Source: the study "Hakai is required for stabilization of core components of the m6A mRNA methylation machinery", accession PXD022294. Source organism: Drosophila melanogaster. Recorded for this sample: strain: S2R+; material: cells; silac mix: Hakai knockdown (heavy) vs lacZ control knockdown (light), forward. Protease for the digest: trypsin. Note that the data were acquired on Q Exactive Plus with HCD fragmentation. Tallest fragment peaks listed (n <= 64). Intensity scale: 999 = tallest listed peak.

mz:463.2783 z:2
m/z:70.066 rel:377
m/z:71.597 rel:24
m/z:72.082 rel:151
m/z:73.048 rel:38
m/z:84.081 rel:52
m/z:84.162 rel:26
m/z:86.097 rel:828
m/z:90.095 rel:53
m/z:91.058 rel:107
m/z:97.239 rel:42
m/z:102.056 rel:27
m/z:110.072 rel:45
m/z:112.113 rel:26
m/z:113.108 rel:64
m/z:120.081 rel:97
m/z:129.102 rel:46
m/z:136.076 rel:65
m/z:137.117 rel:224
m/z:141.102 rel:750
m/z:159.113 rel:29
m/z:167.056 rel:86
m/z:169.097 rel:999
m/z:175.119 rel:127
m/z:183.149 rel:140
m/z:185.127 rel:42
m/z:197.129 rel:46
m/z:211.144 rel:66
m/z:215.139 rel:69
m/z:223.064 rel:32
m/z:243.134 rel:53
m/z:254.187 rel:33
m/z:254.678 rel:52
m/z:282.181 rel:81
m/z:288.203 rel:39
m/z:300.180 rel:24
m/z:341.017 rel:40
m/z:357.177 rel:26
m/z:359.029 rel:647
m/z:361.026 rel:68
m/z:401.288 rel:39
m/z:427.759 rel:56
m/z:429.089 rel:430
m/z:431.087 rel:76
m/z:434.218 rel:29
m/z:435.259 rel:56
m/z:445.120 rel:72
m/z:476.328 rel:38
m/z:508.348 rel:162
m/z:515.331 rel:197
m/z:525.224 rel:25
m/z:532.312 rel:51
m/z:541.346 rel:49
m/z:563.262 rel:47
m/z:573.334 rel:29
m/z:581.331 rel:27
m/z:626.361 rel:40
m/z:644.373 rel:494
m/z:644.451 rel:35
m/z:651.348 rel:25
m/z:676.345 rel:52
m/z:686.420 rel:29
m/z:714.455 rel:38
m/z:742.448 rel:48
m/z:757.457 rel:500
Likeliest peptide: [Delta:H(2)C(2)]-AAIENILR
Certainty: leaning, 70%
Measured neutral mass: 924.542 Da
Annotation: y1 (175.119), y2 (288.203), y3 (401.288), y4 (515.331), y5 (644.373), y6 (757.457), b2 (169.097), b3 (282.181), y5-18 (626.361), a1 (70.066), a2 (141.102), a3 (254.187), internal AI (185.127), internal IE-28 (215.139), internal IE (243.134), internal IEN (357.177), imm L/I (86.097), imm E (102.056)